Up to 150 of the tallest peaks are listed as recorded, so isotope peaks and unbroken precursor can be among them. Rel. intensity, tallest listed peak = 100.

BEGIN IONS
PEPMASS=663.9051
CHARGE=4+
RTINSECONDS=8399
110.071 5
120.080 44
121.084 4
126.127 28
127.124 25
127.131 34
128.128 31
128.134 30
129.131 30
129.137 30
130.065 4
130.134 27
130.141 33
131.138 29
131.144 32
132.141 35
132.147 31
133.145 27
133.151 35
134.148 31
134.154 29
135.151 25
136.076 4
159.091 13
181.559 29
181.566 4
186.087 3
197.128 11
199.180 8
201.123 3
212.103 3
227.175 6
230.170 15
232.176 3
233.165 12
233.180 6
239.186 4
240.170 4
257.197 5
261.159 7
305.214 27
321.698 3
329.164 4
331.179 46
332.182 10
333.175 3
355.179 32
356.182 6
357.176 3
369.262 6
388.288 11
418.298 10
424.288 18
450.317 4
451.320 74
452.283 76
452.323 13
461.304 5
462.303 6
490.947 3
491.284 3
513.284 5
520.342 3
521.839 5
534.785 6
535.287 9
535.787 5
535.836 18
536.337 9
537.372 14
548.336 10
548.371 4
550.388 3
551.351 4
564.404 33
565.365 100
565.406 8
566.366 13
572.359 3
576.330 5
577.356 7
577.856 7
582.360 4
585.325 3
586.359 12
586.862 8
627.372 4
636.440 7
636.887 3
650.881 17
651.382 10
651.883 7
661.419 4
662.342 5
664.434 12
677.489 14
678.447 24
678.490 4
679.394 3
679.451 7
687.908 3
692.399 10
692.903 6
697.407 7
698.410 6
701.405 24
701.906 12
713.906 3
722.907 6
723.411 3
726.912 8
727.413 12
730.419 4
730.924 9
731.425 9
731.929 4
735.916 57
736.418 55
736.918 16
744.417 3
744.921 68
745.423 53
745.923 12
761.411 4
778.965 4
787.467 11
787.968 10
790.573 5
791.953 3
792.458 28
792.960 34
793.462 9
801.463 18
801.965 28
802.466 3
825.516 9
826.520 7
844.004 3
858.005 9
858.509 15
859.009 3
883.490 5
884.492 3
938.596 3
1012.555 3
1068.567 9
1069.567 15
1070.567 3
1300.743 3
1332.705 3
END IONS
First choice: (tmtpro)-K(tmtpro)WFTETSIILFLNK(tmtpro) [0.99]
PTMs: a TMTpro tag on the N-terminus, a TMTpro tag on K1 and a TMTpro tag on K14; Theoretical neutral mass: 2651.5872 Da; Intensity explained: 70%; Bond coverage: 13 of 13; Residues whose order the peaks leave open: none
Marked peaks: 565.365 = y2; 451.320 = y1; 744.921 = b7(2+); 735.916 = b7-H2O(2+); 736.418 = b7-H2O(2+) 13C; 745.423 = b7(2+) 13C; 120.080 = imm(F); 133.151 = reporter; 132.141 = reporter; 792.960 = b8-H2O(2+) 13C; 127.131 = reporter; 130.141 = reporter; 131.144 = reporter; 134.148 = reporter; 132.147 = reporter; 128.128 = reporter; 129.131 = reporter; 129.137 = reporter; 128.134 = reporter; 131.138 = reporter; 134.154 = reporter; 792.458 = b8-H2O(2+); 801.965 = b8(2+) 13C; 126.127 = reporter; 133.145 = reporter; 130.134 = reporter; 305.214 = intact tag; 135.151 = reporter; 127.124 = reporter; 701.405 = b6(2+); 678.447 = y3; 535.836 = b3(2+); 801.463 = b8(2+); 650.881 = b5(2+); 736.918 = b7-H2O(2+) 13C2; 858.509 = b9(2+) 13C; 159.091 = imm(W); 452.323 = y1 13C; 566.366 = y2 13C; 233.165 = internal-LF-CO; 586.359 = b4(2+); 745.923 = b7(2+) 13C2; 701.906 = b6(2+) 13C; 651.382 = b5(2+) 13C; 548.336 = y2-NH3; 692.399 = b6-H2O(2+); 793.462 = b8-H2O(2+) 13C2; 825.516 = y4; 536.337 = b3(2+) 13C; 858.005 = b9(2+); 199.180 = internal-II-CO; 586.862 = b4(2+) 13C; 577.856 = b4-H2O(2+) 13C; 826.520 = y4 13C; 651.883 = b5(2+) 13C2; 679.451 = y3 13C; 577.356 = b4-H2O(2+); 261.159 = internal-LF; 227.175 = internal-II; 692.903 = b6-H2O(2+) 13C; 369.262 = b1(2+); 462.303 = b2(2+); 121.084 = imm(F) 13C; 661.419 = y3-NH3; 201.123 = internal-SI; 802.466 = b8(2+) 13C2; 938.596 = y5; 1300.743 = b5; 859.009 = b9(2+) 13C2

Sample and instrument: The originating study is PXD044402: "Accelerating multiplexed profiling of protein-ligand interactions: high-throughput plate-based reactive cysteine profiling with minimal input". The sample comes from Homo sapiens. Conditions of this sample: strain: HEK293T; material: cell lysate; extract: DBIA-labelled cysteine peptides, streptavidin enrichment. Cleavage enzyme: trypsin. Fragment spectra were generated by HCD and measured on Orbitrap Eclipse.